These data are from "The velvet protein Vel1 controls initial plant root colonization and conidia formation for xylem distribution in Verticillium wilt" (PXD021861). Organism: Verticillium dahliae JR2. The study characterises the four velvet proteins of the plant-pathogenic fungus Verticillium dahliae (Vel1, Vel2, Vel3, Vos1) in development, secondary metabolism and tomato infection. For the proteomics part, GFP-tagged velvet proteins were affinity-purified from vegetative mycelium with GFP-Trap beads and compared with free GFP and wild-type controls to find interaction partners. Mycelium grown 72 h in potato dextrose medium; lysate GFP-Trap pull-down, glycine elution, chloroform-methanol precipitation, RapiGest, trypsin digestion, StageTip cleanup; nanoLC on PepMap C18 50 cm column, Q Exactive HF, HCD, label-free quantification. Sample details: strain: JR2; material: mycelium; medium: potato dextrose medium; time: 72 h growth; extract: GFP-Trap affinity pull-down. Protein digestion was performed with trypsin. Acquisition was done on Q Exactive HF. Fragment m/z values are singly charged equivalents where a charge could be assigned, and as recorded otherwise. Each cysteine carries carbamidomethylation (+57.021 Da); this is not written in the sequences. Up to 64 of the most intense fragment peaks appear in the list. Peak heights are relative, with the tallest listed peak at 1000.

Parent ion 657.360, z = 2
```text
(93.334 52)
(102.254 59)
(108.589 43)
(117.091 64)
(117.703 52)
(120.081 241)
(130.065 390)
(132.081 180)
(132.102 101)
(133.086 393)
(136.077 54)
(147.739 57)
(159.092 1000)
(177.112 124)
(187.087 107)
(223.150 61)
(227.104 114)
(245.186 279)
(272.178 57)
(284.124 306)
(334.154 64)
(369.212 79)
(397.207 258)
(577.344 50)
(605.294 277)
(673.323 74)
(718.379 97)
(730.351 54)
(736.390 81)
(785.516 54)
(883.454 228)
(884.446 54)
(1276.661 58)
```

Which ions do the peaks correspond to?
132.102 y1; 245.186 y2; 227.104 b2; 736.390 b7; 883.454 b8; 605.294 b6-H2O; 718.379 b7-H2O; 284.124 internal PEG; 334.154 internal FW; 397.207 internal LPEG; 120.081 imm(F); 159.092 imm(W)

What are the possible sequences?
EPLPEGLFWLL (very high, 99%)

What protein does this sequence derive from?
Citrate synthase (BJF96_g5019, A0A2J8E507), residues 119 to 129.

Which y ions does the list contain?
y1 and y2.